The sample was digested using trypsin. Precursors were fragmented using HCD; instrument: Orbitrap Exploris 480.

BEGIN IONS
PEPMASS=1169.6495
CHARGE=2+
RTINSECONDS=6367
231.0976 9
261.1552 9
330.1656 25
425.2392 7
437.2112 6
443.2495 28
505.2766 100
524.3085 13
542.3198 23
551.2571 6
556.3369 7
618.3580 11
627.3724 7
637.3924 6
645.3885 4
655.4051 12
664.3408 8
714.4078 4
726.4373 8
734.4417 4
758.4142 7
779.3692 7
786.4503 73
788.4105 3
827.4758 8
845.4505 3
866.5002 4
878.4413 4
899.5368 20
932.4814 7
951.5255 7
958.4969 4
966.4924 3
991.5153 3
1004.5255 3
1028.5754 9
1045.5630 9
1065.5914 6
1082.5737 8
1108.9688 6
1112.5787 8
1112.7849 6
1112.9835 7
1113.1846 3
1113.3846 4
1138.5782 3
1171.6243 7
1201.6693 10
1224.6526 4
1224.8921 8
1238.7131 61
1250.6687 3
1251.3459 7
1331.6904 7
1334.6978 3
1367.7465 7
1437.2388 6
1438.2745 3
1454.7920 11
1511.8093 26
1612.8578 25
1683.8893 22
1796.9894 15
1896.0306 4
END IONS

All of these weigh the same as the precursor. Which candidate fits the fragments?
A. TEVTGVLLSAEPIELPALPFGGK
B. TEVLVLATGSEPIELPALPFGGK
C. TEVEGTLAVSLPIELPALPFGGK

B (TEVLVLATGSEPIELPALPFGGK).

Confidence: 99%
Explained peaks:
261.1552  y3
505.2766  y5
618.3580  y6
786.4503  y8
899.5368  y9
1028.5754  y10
1238.7131  y12
1367.7465  y13
1454.7920  y14
1511.8093  y15
1612.8578  y16
1683.8893  y17
1796.9894  y18
1896.0306  y19
231.0976  b2
330.1656  b3
443.2495  b4
542.3198  b5
655.4051  b6
726.4373  b7
827.4758  b8
425.2392  b4-18
524.3085  b5-18
637.3924  b6-18
866.5002  b9-18
1082.5737  b11-18